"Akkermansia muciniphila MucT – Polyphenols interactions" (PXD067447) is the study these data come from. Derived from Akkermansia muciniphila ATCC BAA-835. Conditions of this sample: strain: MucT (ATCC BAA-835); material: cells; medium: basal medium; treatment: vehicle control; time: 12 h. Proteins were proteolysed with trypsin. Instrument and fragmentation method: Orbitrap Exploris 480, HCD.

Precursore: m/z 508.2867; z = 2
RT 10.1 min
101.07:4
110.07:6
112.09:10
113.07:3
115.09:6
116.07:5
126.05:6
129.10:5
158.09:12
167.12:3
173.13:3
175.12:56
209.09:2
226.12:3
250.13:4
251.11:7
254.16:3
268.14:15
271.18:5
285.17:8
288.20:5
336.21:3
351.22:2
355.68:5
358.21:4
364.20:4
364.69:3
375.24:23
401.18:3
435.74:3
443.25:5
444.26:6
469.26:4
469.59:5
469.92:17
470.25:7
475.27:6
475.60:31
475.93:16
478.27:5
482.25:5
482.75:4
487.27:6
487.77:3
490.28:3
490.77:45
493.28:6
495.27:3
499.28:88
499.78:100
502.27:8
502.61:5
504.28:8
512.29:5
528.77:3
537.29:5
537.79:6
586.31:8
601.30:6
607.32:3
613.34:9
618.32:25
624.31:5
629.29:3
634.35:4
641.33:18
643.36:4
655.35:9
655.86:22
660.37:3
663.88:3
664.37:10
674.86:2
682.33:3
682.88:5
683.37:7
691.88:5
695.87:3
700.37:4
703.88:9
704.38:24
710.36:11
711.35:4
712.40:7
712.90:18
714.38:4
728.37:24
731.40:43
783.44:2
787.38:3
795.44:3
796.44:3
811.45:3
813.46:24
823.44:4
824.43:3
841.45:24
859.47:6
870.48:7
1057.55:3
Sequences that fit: {"QRLNESLR": 0.99}
PTMs: none
Chemical formula: C41H74N16O14
Precursor mass error: +1.8 ppm
From protein: Ribonuclease G (Amuc_0541, B2UP09)
Location: 403-410
Residues the ladder does not order: none
Peak assignments: 101.07: a1, 112.09: imm R-NH3, 158.09: y1-NH3, 175.12: y1, 268.14: b2-NH3, 271.18: y2-NH3, 285.17: b2, 288.20: y2, 355.68: b6-H2O²⁺, 358.21: y3-NH3, 364.69: b6²⁺, 375.24: y3, 435.74: y7-NH3²⁺, 444.26: y7²⁺, 495.27: b4-NH3, 499.28: prec-H2O²⁺, 499.78: prec-NH3²⁺, 504.28: y4, 512.29: b4, 601.30: y5-NH3, 613.34: a5, 618.32: y5, 624.31: b5-NH3, 641.33: b5, 700.37: a6, 710.36: b6-H2O, 714.38: y6-NH3, 728.37: b6, 731.40: y6, 813.46: a7, 823.44: b7-H2O, 824.43: b7-NH3, 841.45: b7, 870.48: y7-NH3